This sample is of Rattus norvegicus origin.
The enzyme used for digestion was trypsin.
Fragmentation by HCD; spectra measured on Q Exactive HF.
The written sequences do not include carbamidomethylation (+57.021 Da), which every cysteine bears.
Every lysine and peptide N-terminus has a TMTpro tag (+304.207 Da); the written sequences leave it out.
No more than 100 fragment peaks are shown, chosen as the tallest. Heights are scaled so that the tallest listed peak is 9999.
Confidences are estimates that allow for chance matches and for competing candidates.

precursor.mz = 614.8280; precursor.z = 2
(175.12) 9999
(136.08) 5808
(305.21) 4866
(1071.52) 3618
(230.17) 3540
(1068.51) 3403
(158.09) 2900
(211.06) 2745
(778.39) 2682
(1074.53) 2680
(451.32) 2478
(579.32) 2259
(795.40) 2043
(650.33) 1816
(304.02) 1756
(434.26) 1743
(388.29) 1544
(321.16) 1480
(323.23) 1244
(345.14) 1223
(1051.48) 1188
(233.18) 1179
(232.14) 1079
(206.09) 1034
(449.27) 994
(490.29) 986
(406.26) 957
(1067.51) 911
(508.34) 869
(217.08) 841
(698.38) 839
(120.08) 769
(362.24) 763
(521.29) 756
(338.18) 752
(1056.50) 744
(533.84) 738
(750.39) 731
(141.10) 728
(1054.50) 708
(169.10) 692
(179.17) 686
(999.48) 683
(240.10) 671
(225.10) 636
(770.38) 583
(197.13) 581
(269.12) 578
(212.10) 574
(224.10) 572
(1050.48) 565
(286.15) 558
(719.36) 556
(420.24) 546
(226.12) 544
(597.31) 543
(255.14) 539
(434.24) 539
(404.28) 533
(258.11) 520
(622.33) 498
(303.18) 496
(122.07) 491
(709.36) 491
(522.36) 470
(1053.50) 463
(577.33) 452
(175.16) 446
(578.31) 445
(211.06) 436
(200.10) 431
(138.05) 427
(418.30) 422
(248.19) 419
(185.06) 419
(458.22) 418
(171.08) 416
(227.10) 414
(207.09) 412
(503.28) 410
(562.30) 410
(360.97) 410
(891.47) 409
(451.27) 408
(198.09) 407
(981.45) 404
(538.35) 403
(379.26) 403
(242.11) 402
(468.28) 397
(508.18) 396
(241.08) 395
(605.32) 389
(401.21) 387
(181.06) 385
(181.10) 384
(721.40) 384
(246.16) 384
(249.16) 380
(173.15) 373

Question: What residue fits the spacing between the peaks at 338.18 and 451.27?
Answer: Observed 113.09, residue mass 113.08, matched to leucine or isoleucine (L/I).

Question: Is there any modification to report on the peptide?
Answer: Nope.

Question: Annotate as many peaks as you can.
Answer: 175.12 [y1], 338.18 [y2], 451.27 [y3], 579.32 [y4], 795.40 [y6], 434.26 [b1], 521.29 [b2], 650.33 [b3], 778.39 [b4], 891.47 [b5], 158.09 [y1-NH3], 321.16 [y2-NH3], 434.24 [y3-NH3], 562.30 [y4-NH3], 503.28 [b2-H2O], 406.26 [a1], 622.33 [a3], 750.39 [a4], 345.14 [internal SEQ], 458.22 [internal SEQI], 136.08 [imm(Y)], 305.21 [whole tag]

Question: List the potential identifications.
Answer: ESEQIYR (near certain)

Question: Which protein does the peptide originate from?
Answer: Rat MHC class I cell surface antigen mRNA (Q31265), residues 89 to 95; number of other genes with the same peptide: 1.

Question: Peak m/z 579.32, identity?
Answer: Identity of m/z 579.32: y4 - the last 4 residues (QIYR), charge 1+.

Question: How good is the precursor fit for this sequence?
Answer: Computed m/z 614.8283, giving -0.5 ppm error.